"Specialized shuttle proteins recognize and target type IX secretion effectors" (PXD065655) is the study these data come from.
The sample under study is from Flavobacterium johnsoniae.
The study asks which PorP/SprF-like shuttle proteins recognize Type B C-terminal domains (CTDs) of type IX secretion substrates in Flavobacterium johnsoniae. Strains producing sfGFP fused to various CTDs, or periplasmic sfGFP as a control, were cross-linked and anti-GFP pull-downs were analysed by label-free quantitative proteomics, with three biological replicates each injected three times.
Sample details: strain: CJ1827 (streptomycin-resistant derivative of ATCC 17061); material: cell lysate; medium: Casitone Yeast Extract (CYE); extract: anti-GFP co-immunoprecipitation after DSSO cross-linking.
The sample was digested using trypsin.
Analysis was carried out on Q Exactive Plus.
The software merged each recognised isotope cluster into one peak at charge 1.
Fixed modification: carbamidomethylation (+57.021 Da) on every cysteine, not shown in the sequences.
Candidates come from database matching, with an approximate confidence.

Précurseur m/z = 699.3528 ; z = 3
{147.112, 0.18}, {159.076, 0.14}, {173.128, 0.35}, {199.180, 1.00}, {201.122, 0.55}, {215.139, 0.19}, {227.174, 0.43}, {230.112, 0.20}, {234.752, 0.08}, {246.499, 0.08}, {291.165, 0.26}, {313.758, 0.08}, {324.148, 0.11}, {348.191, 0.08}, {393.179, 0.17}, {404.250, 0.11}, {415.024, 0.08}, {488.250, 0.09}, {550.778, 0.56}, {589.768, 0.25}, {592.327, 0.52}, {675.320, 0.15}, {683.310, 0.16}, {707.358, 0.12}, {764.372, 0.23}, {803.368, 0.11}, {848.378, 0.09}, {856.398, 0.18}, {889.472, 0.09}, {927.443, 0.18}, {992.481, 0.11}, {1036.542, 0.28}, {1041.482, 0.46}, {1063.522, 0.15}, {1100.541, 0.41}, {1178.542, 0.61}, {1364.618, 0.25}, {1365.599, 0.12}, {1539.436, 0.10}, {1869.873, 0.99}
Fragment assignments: y1+ 147.11 | y3+ 291.17 | y4+ 404.25 | y6+ 592.33 | y7+ 707.36 | y8+ 764.37 | y9+ 927.44 | y10+ 1041.48 | y11+ 1178.54 | y11++ 589.77 | y12+ 1364.62 | y15++ 856.40 | y17+ 1869.87 | b2+ 227.17 | a2+ 199.18 | SA internal 159.08 | LS-CO internal 173.13 | LS internal 201.12 | TI internal 215.14 | SAA internal 230.11 | AYL internal 348.19 | SAAY internal 393.18
Possible identities:
* ILSAAYLWHNYGN[+0.9840]STIGSK | 99%
Modifications: deamidation on N13; Formula: C96H142N24O29; Theoretical neutral mass: 2095.0375 Da; Precursor mass error: -0.4 ppm; Intensity explained: 72%; Protein match: Peptidase family M16 domain protein (Fjoh_2253, A5FHP1); Residues: 178-196; Order taken from the database: S3-A4, A5-L7, S14-T15, G17-S18